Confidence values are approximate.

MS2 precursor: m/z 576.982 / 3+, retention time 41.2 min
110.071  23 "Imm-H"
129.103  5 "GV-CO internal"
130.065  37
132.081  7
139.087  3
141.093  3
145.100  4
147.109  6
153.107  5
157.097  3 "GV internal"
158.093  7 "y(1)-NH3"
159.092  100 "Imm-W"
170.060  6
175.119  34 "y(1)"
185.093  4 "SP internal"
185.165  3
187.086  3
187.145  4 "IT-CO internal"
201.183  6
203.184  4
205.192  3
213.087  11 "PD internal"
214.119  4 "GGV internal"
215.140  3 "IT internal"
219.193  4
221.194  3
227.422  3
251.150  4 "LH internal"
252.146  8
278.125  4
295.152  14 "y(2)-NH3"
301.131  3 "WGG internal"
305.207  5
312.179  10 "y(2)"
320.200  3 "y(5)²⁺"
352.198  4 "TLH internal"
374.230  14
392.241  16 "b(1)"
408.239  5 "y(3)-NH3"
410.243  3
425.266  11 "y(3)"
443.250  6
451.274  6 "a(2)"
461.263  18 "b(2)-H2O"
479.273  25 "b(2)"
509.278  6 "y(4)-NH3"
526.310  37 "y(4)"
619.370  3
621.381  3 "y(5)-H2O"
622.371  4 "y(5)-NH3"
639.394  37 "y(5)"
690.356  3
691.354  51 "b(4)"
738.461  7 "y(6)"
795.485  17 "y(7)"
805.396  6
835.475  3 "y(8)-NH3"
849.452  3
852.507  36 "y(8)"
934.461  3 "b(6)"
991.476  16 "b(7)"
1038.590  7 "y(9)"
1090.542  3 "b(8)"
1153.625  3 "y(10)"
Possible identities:
1. (itraq8)-SSPDWGGVITLHR, secure, 99%
PTMs: an iTRAQ 8-plex tag on the N-terminus
Formula: C70[13C]7H121N22[15N]O22
Theoretical neutral mass: 1727.9262 Da
Share of listed intensity explained: 78%
Bonds covered: 12 of 12
Neutral mass: 1727.924 Da
Residues the ladder does not order: none

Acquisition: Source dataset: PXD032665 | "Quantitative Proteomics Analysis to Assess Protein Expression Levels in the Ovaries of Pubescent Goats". In terms of species, the sample is from Capra hircus. Sample details: strain: Anhui white goat; material: ovary; itraq mix: prepubertal and pubertal ovaries. Proteins were subjected to digestion with trypsin. Analysis was carried out on Q Exactive HF.